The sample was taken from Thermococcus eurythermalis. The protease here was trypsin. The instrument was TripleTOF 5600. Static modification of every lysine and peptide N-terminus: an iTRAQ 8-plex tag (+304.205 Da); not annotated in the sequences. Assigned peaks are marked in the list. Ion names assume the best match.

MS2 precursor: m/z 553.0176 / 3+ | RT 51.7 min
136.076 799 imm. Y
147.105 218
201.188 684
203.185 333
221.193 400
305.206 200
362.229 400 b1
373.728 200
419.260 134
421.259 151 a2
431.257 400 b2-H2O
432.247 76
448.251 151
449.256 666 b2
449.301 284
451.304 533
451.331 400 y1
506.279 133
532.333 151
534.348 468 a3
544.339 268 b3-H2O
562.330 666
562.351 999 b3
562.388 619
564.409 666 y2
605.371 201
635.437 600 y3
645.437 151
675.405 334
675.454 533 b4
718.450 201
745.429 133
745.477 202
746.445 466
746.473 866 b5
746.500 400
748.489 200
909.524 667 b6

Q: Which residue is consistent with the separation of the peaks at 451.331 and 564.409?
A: Between the peaks lies a gap of 113.078, matching leucine or isoleucine (L/I), for which the residue mass is 113.084.

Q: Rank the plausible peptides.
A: GSIIAYLALK [0.99]

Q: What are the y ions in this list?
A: y1, y2 and y3.

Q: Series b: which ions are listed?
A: b1, b2, b3, b4, b5 and b6.